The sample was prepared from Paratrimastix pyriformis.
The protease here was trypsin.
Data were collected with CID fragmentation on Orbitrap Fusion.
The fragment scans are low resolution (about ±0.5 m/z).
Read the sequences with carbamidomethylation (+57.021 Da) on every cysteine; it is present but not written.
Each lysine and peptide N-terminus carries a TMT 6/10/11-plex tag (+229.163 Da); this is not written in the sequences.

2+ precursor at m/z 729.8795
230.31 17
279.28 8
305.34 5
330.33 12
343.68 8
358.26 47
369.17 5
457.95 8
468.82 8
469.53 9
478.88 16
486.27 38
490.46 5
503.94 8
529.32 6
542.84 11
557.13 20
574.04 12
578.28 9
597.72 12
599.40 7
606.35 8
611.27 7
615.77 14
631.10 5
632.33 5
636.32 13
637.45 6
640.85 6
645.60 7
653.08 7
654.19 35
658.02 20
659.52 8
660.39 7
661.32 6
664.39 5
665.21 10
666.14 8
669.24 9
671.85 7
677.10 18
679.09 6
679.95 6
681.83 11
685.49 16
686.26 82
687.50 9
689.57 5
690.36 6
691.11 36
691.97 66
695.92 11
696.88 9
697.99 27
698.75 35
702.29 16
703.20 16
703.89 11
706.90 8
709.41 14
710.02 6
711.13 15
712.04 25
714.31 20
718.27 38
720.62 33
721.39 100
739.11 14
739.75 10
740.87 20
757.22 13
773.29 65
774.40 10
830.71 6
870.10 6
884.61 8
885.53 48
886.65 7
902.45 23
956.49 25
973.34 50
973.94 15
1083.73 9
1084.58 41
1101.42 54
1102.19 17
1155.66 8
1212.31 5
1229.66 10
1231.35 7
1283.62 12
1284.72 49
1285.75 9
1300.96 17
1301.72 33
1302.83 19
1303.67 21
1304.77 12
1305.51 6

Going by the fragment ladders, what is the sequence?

The precursor m/z of 729.8795 at charge 2+ translates to a neutral mass of 1457.744 Da.

y-ion series, C-terminus onward, starting at 19.018 (water plus a proton):
y(n) 702.29: +683.27 = an unread stretch
y(n) 773.29: +71.00 = A
y(n) 902.45: +129.16 = E
y(n) 973.34: +70.89 = A
y(n) 1101.42: +128.08 = Q
MH+ exceeds the last y ion by 357.33, corresponding to Q with the terminal +229.16

b series read N-terminus first; origin at a proton (1.007):
b1 358.26: +357.25 = Q with the terminal +229.16
b2 486.27: +128.01 = Q
b4 686.26: +199.99 = a gap (could be A + E, or L/I + S, or T + V, in either order)
b5 757.22: +70.96 = A
b6 885.53: +128.31 = Q
b7 956.49: +70.96 = A
b8 1084.58: +128.09 = Q
b9 1155.66: +71.08 = A
b10 1284.72: +129.06 = E
What is left from the last b ion to MH+ less water: 156.02 = R

Result: QQAEAQAQAER, 1457.743 Da (calculated).

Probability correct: 99%
Annotated peaks: 330.33 = a1, 358.26 = b1, 486.27 = b2, 529.32 = a3, 557.13 = b3 or y5-NH3, 669.24 = b4-NH3, 686.26 = b4, 702.29 = y6, 720.62 = prec-H2O²⁺, 757.22 = b5, 773.29 = y7, 774.40 = y7 iso1, 884.61 = y8-H2O, 885.53 = b6, 886.65 = b6 iso1, 902.45 = y8, 956.49 = b7, 973.34 = y9, 1084.58 = b8, 1101.42 = y10, 1155.66 = b9, 1284.72 = b10, 1285.75 = b10 iso1